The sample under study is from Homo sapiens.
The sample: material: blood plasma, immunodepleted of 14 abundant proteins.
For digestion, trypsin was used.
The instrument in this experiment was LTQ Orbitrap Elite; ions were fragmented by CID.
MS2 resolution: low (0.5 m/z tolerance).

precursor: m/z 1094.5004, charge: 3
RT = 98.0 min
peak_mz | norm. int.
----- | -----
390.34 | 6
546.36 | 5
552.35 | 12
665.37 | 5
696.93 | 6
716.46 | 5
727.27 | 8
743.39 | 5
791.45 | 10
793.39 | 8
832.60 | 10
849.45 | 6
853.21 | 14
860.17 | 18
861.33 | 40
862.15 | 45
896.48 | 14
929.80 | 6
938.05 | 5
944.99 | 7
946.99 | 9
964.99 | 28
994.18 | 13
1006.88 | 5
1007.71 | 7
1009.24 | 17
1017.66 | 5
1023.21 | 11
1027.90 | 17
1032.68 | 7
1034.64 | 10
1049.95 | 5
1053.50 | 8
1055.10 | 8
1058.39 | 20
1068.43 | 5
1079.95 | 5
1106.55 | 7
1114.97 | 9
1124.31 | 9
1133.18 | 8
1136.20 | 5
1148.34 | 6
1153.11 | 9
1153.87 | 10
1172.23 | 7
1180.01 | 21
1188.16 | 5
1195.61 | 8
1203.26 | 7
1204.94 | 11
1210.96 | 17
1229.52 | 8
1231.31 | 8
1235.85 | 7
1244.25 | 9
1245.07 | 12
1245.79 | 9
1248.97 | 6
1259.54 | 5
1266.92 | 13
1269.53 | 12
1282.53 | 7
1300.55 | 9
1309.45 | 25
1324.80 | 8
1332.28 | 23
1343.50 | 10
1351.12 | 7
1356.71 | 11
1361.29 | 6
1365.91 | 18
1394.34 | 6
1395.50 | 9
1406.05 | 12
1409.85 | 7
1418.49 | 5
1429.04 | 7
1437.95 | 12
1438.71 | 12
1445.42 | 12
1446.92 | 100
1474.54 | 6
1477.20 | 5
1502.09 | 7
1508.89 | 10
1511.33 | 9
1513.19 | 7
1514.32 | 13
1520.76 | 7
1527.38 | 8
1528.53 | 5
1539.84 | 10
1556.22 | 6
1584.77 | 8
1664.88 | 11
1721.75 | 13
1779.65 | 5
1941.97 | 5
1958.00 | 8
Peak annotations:
mz,ion
552.35,y5+
665.37,y6+
793.39,y7+
1034.64,y9+
1409.85,y12+
849.45,y14++
1153.11,y19++
1210.96,y20++
1266.92,y21++
1324.80,y22++
1511.33,y25++
390.34,b3+
1229.52,b10+
743.39,b12++
1584.77,b13+
1721.75,b14+
861.33,b14++
1124.31,b18++
1245.07,b20++
1309.45,b21++
1365.91,b22++
1539.84,b25++
1356.71,b22-H2O++
1058.39,b17-NH3++ or b17-H2O++
1300.55,b21-NH3++ or b21-H2O++
1446.92,y24++ or b23++
Peptide call: FLEPFDIDDHQQVHC[Trioxidation]PYDQLQIYANGK
Reliability: 90%
Mods: trioxidation on C15 | Molecular formula: C146H209N37O48S | Share of listed intensity explained: 36% | Source protein: Complement C1r subcomponent (C1R, P00736) | Residues whose order the peaks leave open: F1-L2, P4-F5, D9-H10, P16-D18, Q19-L20, Y23-N25, G26-K27